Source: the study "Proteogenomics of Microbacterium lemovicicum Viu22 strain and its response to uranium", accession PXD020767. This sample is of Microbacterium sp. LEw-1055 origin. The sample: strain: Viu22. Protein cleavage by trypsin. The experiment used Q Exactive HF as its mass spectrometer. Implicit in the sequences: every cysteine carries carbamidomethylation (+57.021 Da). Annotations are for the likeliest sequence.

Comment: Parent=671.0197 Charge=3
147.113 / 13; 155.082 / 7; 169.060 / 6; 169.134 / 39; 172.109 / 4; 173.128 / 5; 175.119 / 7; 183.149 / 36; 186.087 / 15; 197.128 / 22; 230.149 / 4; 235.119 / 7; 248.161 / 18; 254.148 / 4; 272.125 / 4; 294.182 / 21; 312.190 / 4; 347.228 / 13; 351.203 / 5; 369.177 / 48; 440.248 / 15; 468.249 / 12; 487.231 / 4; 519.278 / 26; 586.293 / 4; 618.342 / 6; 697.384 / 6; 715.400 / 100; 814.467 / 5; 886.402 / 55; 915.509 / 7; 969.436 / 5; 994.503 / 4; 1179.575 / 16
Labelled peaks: y1 +K = 147.113; y2 +T = 248.161; y3 +V = 347.228; y5 +GD = 519.278; y6 +V = 618.342; y7 +P = 715.400; y8 +V = 814.467; y9 +T = 915.509; b2 +GQ = 186.087; b9 = 886.402; y2-H2O = 230.149; y7-H2O = 697.384; b2-NH3 = 169.060; b12-H2O = 1179.575; internal GP = 155.082; internal VP-CO = 169.134; internal VP = 197.128; internal PVG = 254.148; internal VGD = 272.125; internal PIT-H2O = 294.182; internal PIT = 312.190; internal PVGD = 369.177; internal PVGDV = 468.249
Plausible peptides:
* GQDVRDTGGPITVPVGDVTK (99%)
PTMs: none | Calculated monoisotopic mass: 2010.0382 Da | Error: -0.5 ppm | Matched intensity: 83% | Observed mass: 2010.037 Da